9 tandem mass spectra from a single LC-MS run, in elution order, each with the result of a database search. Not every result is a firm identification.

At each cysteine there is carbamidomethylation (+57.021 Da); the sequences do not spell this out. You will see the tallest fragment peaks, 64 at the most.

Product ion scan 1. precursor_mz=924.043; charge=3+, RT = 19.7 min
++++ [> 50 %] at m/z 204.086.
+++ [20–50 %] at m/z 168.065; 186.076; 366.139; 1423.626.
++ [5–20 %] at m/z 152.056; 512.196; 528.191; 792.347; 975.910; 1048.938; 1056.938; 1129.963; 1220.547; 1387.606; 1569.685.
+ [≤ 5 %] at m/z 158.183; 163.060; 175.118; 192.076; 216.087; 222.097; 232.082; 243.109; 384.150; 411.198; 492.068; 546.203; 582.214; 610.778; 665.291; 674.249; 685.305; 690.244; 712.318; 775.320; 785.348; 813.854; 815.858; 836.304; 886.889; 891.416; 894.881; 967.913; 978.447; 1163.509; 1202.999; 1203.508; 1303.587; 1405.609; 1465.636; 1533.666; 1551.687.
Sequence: NQSVPLSCCR, glycosylated (about 1550 Da of glycan, composition uncertain) 90%
What each peak is:
168.065  HexNAc-2H2O
175.118  y1+
186.076  HexNAc-H2O
204.086  HexNAc
243.109  b2+
366.139  HexHexNAc
411.198  b4-H2O+
512.196  HexHexNAcFuc
528.191  Hex2HexNAc
582.214  y4+
610.778  Y0++
712.318  Y1++
775.320  y6-NH3+
785.348  Y1+Fuc++
792.347  y6+
813.854  Y2++
886.889  Y2+Fuc++
891.416  y7+
894.881  Y3++
975.910  Y4++
978.447  y8+
1056.938  Y5++
1220.547  Y0+
1423.626  Y1+
1569.685  Y1+Fuc+

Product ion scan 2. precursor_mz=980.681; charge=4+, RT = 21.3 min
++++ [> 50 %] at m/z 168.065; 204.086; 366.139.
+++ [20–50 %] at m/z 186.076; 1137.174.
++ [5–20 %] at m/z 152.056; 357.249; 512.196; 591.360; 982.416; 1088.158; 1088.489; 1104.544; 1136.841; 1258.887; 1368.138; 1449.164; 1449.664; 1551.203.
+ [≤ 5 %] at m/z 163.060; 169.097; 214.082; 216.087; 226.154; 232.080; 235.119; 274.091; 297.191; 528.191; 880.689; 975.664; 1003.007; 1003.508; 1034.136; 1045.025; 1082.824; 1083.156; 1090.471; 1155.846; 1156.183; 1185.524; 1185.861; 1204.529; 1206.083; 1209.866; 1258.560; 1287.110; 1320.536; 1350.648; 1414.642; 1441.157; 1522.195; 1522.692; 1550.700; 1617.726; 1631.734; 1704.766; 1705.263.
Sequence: APKPVEM[Oxidation]VENSTDPHPIK with an N-glycan of about 1915 Da, composition not settled 90%
What each peak is:
168.065  HexNAc-2H2O
169.097  b2+
186.076  HexNAc-H2O
204.086  HexNAc
226.154  internal PK
235.119  internal PH
297.191  b3+
357.249  y3+
366.139  HexHexNAc
512.196  HexHexNAcFuc
528.191  Hex2HexNAc
591.360  y5+
1003.007  Y0++
1003.508  Y0++ isotope
1104.544  Y1++
1206.083  Y2++
1287.110  Y3++
1350.648  b13-CH4SO+
1368.138  Y4++
1414.642  b13+
1449.164  Y5++
1449.664  Y5++ isotope
1631.734  b15-NH3+

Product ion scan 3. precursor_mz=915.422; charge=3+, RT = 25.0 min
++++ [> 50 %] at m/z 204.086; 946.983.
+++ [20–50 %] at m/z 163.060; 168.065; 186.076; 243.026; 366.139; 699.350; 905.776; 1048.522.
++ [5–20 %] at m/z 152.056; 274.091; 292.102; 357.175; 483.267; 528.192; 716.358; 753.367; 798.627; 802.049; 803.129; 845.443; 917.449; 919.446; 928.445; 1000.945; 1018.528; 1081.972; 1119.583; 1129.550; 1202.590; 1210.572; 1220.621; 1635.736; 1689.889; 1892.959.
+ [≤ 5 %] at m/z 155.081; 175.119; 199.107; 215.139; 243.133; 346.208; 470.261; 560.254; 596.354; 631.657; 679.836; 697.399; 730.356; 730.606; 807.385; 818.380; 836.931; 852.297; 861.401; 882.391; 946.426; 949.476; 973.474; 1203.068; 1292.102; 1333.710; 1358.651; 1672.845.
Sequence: LENITTGTYTIHAQK plus an N-glycan near 1054 Da; its composition is open 90%
What each peak is:
168.065  HexNAc-2H2O
186.076  HexNAc-H2O
204.086  HexNAc
215.139  a2+
243.133  b2+
346.208  y3+
357.175  b3+
366.139  HexHexNAc
470.261  b4+
483.267  y4+
528.192  Hex2HexNAc
596.354  y5+
631.657  Y1+++
697.399  y6+
699.350  b13-H2O++
753.367  Y3+++
807.385  Y4+++
845.443  Y0++
861.401  Y5+++
946.983  Y1++
1018.528  y9+
1048.522  Y2++
1119.583  y10+
1129.550  Y3++
1210.572  Y4++
1220.621  y11+
1333.710  y12+
1689.889  Y0+
1892.959  Y1+

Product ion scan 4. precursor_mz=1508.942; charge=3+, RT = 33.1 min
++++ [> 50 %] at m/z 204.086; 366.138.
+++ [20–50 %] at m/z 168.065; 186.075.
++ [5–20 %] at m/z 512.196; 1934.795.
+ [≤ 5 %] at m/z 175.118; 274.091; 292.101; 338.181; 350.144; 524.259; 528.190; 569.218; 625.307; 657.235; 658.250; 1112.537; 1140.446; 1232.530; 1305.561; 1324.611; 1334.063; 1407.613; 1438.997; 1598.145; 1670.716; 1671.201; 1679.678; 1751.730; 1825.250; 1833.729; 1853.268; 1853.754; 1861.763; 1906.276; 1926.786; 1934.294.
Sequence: LGDCISEDSYPDGN[Glycan:HexNAc5Hex5Fuc1NeuAc1]ITWYR picked at isotope +1 90%
Modifications: an N-glycan of composition HexNAc5Hex5Fuc1NeuAc1 on N14; Molecular formula: C185H283N31O97S; Order not fixed by the main ion series: L1-Y10, P11-I15
What each peak is:
168.065  HexNAc-2H2O
175.118  y1+
186.075  HexNAc-H2O
204.086  HexNAc
274.091  NeuAc-H2O
292.101  NeuAc
338.181  y2+
366.138  HexHexNAc
512.196  HexHexNAcFuc
524.259  y3+
528.190  Hex2HexNAc
625.307  y4+
657.235  HexHexNAcNeuAc
1140.446  b10+
1232.530  Y1++
1305.561  Y1+Fuc++
1334.063  Y2++

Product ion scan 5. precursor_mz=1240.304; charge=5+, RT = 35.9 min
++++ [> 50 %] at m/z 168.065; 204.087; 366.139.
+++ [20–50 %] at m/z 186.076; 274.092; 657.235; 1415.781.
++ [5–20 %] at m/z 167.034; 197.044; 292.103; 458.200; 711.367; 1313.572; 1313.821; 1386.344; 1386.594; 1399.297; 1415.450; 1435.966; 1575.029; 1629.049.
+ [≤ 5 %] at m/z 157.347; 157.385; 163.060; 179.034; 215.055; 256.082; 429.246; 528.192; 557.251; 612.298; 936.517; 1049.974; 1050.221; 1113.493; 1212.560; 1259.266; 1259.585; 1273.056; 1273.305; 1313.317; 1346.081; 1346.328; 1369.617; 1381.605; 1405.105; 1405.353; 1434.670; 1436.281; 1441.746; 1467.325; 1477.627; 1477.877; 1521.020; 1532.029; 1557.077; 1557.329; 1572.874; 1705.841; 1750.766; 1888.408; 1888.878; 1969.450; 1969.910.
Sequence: none found

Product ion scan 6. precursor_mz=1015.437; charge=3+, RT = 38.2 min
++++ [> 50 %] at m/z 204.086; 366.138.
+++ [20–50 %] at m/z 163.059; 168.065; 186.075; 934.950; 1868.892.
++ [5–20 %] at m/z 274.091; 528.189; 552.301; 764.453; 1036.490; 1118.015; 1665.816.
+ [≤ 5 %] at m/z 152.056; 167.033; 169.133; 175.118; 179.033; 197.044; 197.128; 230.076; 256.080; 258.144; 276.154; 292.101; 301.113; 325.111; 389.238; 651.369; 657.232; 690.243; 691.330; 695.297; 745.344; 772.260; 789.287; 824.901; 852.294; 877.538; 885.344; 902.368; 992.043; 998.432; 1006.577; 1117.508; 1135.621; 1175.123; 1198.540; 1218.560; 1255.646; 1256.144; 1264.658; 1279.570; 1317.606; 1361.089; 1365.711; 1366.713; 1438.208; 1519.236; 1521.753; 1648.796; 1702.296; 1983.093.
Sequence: DNATEEEILVYLEK plus an N-glycan near 1378 Da; its composition is open 90%
What each peak is:
168.065  HexNAc-2H2O
186.075  HexNAc-H2O
204.086  HexNAc
230.076  b2+
258.144  y2-H2O+
276.154  y2+
301.113  b3+
366.138  HexHexNAc
389.238  y3+
528.189  Hex2HexNAc
552.301  y4+
651.369  y5+
691.330  Y2+++
745.344  Y3+++
764.453  y6+
772.260  b7-NH3+
789.287  b7+
877.538  y7+
885.344  b8-NH3+
902.368  b8+
934.950  Y1++
998.432  b9-NH3+
1006.577  y8+
1036.490  Y2++
1117.508  Y3++
1118.015  Y3++ isotope
1135.621  y9+
1198.540  Y4++
1264.658  y10+
1279.570  Y5++
1365.711  y11+
1366.713  y11+ isotope
1665.816  Y0+
1868.892  Y1+

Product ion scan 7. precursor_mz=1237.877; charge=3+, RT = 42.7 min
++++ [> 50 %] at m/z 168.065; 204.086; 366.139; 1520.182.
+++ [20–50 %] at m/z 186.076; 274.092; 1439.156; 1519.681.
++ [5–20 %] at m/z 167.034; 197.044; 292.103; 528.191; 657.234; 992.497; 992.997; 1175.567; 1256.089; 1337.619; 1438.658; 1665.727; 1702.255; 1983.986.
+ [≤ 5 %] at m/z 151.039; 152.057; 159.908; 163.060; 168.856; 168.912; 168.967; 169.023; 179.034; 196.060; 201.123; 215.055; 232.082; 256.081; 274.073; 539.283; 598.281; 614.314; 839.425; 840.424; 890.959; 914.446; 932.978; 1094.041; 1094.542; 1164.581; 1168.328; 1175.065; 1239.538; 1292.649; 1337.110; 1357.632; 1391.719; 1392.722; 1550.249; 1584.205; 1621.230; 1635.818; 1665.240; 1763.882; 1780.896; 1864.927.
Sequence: DLQSLEDILHQVENK, glycosylated (about 1931 Da of glycan, composition uncertain) 90%
What each peak is:
168.065  HexNAc-2H2O
186.076  HexNAc-H2O
201.123  a2+
204.086  HexNAc
366.139  HexHexNAc
528.191  Hex2HexNAc
539.283  b5-H2O+
890.959  Y0++
914.446  b8+
992.497  Y1++
992.997  Y1++ isotope
1094.041  Y2++
1094.542  Y2++ isotope
1164.581  b10+
1175.065  Y3++
1175.567  Y3++ isotope
1256.089  Y4++
1292.649  b11+
1337.110  Y5++
1337.619  Y5++ isotope
1391.719  b12+
1392.722  b12+ isotope
1780.896  Y0+
1983.986  Y1+

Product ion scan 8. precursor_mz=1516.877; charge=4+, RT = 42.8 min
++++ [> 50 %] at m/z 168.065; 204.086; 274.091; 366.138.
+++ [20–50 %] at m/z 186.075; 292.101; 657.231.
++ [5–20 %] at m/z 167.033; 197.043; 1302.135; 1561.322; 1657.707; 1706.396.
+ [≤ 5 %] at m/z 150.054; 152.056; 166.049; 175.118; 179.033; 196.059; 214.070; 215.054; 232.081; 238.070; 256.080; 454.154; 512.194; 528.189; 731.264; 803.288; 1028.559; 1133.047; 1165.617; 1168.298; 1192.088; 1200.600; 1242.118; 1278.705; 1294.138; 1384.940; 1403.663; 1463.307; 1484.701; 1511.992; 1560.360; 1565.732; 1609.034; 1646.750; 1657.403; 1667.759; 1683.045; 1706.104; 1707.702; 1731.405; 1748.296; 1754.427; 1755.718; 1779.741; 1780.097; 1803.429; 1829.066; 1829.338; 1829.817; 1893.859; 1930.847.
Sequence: FN[Glycan:HexNAc6Hex7Fuc1NeuAc4]LTETSEAEIHQSFQHLLR picked at isotope +1 90%
Modifications: an N-glycan of composition HexNAc6Hex7Fuc1NeuAc4 on N2; Molecular formula: C246H388N40O135; Order not fixed by the main ion series: F1-E10, Q13-L19
What each peak is:
168.065  HexNAc-2H2O
175.118  y1+
186.075  HexNAc-H2O
204.086  HexNAc
274.091  NeuAc-H2O
292.101  NeuAc
366.138  HexHexNAc
512.194  HexHexNAcFuc
528.189  Hex2HexNAc
657.231  HexHexNAcNeuAc
1028.559  y8+
1165.617  y9+
1200.600  Y0++
1278.705  y10+
1302.135  Y1++
1403.663  Y2++
1484.701  Y3++
1565.732  Y4++
1646.750  Y5++

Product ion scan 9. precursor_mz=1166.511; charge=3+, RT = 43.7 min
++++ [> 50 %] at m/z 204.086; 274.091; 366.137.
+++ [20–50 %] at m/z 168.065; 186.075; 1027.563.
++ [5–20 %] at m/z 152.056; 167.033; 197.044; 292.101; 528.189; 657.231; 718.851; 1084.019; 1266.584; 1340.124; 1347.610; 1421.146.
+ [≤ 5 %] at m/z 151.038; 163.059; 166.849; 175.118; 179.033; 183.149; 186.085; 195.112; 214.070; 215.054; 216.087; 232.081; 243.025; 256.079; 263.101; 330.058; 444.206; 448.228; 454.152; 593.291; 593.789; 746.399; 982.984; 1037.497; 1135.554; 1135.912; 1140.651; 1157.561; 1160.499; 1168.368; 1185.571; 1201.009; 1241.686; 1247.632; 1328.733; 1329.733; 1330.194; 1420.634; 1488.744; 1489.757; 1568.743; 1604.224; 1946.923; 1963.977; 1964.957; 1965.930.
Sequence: DFVNCSTLPALNLASWR carrying about 1534 Da of N-glycan of unsettled composition 90%
What each peak is:
168.065  HexNAc-2H2O
175.118  y1+
186.075  HexNAc-H2O
204.086  HexNAc
263.101  b2+
366.137  HexHexNAc
448.228  y3+
528.189  Hex2HexNAc
746.399  y6+
1027.563  y9+
1084.019  Y1++
1140.651  y10+
1185.571  Y2++
1241.686  y11+
1266.584  Y3++
1328.733  y12+
1329.733  y12+ isotope
1347.610  Y4++
1488.744  y13+
1489.757  y13+ isotope
1963.977  Y0+

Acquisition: The protease here was trypsin. Spectra were acquired by HCD fragmentation.